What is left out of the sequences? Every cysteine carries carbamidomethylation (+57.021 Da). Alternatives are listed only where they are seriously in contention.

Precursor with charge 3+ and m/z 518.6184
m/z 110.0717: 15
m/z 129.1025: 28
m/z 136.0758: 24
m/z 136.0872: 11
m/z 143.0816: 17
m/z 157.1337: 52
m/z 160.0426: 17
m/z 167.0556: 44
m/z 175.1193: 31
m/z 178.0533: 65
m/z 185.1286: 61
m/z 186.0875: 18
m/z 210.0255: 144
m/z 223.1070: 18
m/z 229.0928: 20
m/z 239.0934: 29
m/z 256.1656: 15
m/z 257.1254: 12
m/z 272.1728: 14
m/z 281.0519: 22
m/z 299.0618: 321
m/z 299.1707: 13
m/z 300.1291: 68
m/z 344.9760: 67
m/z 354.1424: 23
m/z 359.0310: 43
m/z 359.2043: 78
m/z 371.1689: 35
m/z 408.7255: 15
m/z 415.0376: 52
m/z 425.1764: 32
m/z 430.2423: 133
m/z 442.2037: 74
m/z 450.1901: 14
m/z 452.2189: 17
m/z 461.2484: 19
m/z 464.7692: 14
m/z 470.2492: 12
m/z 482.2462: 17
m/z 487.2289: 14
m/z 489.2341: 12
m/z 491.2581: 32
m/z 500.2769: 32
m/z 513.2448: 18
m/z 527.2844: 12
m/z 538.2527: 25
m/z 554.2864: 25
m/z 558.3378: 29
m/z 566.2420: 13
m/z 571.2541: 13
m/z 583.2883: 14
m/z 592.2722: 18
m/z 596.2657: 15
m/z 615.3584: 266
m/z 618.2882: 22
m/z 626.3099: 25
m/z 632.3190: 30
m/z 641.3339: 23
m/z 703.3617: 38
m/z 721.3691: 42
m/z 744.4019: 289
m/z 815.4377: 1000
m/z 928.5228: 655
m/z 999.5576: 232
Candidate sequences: {"IAAANNAIAEGKAPSR": 0.99}
PTMs: none; Calculated mass: 1552.8322 Da; Precursor mass error: +0.8 ppm; Matched intensity: 67%; Bond coverage: 11 of 15; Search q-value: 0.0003; From protein: peptide-methionine (S)-S-oxide reductase (CHLRE_08g380300v5, A0A2K3DI00); Species: Chlamydomonas reinhardtii; Neutral mass: 1552.833 Da
Annotation: {"143.0816": "internal AA", "157.1337": "a2+", "175.1193": "y1+", "185.1286": "b2+", "186.0875": "internal AN", "229.0928": "internal NN", "256.1656": "b3+", "257.1254": "internal AAN", "299.1707": "internal NAI", "300.1291": "internal ANN", "359.2043": "y3+", "371.1689": "internal AANN", "430.2423": "y4+", "464.7692": "y9++", "558.3378": "y5+", "615.3584": "y6+", "641.3339": "y13-NH3++", "744.4019": "y7+", "815.4377": "y8+", "928.5228": "y9+", "999.5576": "y10+"}

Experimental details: Species sampled: Chlamydomonas reinhardtii. Lipid droplets isolated by sucrose gradient flotation from French-press lysed N-starved cells, detergent and salt washed, trypsin digested, nanoLC-MS/MS on Q Exactive HF, label-free. Conditions of this sample: material: isolated lipid droplets; treatment: nitrogen starvation; genotype: wild type. enzyme=trypsin. MS/MS acquired on Q Exactive HF.